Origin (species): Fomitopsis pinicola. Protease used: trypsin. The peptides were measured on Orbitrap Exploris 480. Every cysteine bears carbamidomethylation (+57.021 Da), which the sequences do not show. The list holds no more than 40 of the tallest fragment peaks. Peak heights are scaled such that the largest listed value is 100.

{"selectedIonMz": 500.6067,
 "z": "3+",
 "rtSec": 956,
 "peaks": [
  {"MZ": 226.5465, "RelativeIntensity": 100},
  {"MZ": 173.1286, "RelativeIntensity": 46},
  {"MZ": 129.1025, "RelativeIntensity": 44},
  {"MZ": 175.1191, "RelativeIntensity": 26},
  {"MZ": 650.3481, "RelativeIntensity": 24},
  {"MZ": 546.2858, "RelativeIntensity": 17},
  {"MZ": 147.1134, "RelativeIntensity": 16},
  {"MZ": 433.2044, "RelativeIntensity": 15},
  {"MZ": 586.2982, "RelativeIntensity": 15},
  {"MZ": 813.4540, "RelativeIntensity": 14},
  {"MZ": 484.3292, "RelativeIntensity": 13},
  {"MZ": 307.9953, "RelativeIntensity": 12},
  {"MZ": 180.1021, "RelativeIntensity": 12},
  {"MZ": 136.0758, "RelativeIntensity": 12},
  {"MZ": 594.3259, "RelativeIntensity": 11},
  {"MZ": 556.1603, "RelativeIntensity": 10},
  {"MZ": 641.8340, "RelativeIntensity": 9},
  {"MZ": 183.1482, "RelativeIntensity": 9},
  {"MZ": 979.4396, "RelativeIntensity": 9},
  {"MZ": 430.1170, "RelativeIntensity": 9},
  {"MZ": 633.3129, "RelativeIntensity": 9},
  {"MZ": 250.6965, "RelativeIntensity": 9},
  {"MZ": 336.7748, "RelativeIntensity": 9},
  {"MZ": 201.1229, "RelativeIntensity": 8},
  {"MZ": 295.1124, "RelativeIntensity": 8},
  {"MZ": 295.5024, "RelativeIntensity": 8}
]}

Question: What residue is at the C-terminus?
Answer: The residue is arginine (R).

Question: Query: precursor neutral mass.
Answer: The calculation (m/z − 1.00728) × 3 returns 1498.798 Da.

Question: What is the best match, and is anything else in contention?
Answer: TVKDKDGPILEER, very high

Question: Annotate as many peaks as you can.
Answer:
173.13	a_2
175.12	y_1
201.12	b_2
433.20	y_3
546.29	y_4
586.30	y_10^2
641.83	y_11-NH3^2
650.35	y_11^2
813.45	y_7

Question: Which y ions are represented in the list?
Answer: y1, y3, y4, y7, y10 and y11.

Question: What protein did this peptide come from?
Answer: TPR-like protein (DAEQUDRAFT_432604, A0A165NGL0, Daedalea quercina), residues 74 to 86.

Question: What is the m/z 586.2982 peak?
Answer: The ion observed at m/z 586.2982 is y_10^2. It represents the last 10 residues (DKDGPILEER), charge 2+.